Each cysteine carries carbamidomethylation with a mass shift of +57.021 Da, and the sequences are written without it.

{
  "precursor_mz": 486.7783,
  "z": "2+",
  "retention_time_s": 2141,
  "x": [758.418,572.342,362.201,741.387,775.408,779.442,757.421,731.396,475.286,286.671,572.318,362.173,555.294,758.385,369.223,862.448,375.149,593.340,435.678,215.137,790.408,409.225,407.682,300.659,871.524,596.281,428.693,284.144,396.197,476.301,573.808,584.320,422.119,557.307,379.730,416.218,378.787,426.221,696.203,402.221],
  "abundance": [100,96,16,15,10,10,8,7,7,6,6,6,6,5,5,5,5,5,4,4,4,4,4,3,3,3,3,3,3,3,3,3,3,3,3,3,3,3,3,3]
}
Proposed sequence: TIWPISAGK
Assignment confidence: near certain, 99%
Alternatives: none
Modified residues: none; Calculated monoisotopic mass: 971.5440 Da; Error: -2.0 ppm; Matched intensity: 64%; Neutral mass: 971.542 Da; Order not shown by the fragments: T1-I2, S6-K9
Identified fragments: [(215.137, "b2"), (286.671, "y6 2+"), (362.201, "y4"), (475.286, "y5"), (572.342, "y6"), (593.340, "b5-H2O"), (741.387, "y7-NH3"), (758.418, "y7")]

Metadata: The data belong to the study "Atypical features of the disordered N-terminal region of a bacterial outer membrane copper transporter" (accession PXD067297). Taxonomy: Caulobacter vibrioides NA1000. Recorded for this sample: strain: NA1000; medium: PYE. Peptides were generated by digestion with trypsin. Mass spectrometer: timsTOF Pro.